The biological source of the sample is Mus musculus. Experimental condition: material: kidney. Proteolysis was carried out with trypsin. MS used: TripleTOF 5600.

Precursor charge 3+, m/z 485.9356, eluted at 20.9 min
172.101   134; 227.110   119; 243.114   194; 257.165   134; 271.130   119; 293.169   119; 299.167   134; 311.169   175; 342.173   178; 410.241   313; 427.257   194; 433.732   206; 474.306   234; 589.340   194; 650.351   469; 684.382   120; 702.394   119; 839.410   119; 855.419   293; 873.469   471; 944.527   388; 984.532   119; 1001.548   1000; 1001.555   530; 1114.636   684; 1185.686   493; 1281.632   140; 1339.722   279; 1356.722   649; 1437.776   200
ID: VGNALGAGNIDQAKK
Conf.: firm, 99%
Next best: none found
Calculated monoisotopic mass: 1454.7841 Da | Precursor mass error: +0.6 ppm | Matched intensity: 53% | Backbone bonds with an ion: 8 of 14 | Source protein: Multidrug and toxin extrusion protein 1 (Slc47a1, Q8K0H1) | Position in protein: 320-334 | Taxon: Mus musculus | Neutral mass: 1454.785 Da | Residues whose order the peaks leave open: N3-A4, G8-I10, Q12-K15
Peak labels: y10 = 1001.548; y11 = 1114.636; y14 = 1356.722; y8 = 873.469; y13^2 = 650.351; y9 = 944.527; y14-17 = 1339.722; y4 = 474.306; y5 = 589.340; b4 = 342.173